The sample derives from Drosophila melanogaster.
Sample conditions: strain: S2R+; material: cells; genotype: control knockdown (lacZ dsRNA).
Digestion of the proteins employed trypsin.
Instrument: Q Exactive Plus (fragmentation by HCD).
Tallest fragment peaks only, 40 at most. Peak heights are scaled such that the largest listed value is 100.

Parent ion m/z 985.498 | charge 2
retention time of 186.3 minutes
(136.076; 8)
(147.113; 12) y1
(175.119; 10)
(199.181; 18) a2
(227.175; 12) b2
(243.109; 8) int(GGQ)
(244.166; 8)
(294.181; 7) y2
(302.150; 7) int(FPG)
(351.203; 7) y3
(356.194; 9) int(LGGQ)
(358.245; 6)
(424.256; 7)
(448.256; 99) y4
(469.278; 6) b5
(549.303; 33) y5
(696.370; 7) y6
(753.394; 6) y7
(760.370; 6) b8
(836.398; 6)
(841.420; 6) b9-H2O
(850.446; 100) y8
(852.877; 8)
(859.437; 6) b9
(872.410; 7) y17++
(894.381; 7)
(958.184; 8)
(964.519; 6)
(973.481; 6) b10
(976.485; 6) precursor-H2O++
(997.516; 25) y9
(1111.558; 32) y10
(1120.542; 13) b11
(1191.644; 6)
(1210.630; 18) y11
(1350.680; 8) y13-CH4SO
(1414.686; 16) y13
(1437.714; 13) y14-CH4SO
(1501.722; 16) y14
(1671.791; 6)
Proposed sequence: LLGGQSGM(+15.99)VNFPGFTPGFK
Conf.: 99%
Modifications: oxidation on M8; Formula: C91H136N22O25S; Calculated monoisotopic mass: 1968.9768 Da; Matched intensity: 86%; Backbone bonds with an ion: 14 of 18; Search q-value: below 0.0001; Species: Drosophila melanogaster; Measured neutral mass: 1968.981 Da; Order not shown by the fragments: G3-Q5, G7-M8